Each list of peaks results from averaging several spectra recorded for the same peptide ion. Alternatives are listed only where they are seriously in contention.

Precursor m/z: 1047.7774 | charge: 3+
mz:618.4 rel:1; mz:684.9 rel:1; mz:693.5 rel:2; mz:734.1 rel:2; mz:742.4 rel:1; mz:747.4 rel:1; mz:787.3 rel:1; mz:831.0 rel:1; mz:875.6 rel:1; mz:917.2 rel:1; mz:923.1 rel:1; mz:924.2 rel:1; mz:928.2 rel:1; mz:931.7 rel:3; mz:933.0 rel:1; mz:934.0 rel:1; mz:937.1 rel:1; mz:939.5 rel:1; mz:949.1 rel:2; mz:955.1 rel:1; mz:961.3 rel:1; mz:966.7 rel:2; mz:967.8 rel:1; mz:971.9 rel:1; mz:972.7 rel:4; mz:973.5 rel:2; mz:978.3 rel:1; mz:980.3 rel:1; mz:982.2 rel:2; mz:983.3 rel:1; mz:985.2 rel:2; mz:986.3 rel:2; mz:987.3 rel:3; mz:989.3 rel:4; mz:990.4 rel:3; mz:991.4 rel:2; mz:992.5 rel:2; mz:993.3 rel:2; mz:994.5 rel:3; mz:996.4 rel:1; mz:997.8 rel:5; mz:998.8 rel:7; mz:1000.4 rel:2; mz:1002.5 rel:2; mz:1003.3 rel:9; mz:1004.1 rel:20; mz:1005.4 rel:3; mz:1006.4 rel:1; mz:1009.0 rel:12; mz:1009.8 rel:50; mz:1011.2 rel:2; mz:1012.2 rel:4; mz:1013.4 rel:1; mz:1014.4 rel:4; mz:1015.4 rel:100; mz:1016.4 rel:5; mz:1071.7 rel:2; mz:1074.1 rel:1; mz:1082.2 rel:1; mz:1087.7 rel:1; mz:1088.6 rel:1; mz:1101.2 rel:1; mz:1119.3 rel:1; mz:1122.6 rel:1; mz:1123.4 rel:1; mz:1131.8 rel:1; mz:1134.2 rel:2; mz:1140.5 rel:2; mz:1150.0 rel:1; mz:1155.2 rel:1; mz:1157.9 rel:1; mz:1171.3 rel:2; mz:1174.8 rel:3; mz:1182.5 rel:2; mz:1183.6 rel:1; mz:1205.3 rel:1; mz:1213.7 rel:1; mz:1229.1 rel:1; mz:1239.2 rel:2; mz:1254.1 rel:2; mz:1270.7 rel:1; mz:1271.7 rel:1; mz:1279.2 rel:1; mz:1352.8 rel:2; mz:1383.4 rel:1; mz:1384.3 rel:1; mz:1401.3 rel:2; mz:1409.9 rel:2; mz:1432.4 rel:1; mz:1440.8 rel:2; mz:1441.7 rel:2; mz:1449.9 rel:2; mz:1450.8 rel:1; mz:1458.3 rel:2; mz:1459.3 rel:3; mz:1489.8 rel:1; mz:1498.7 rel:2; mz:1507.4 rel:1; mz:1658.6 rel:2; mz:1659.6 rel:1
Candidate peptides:
#1 KPNNIENNEESNC(cam)DNNS(ph)VNKENSNGVK | very strong, 98%
Chemical formula: C119H194N41O55PS; Theoretical neutral mass: 3140.3102 Da; Explained intensity: 34%
Fragment matches:
931.7  y17-H3PO4 2+
989.3  y9
990.4  y9 isotope
1005.4  y26 3+
1015.4  precursor-H3PO4 3+
1174.8  y21-H3PO4 2+
1182.5  b10
1183.6  b10 isotope
1239.2  y22-H3PO4 2+
1458.3  y26-H3PO4 2+

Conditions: In terms of species, the sample is from Plasmodium falciparum. Dissociation method: CID. Fragments were measured at unit resolution, so match them within 0.5 m/z.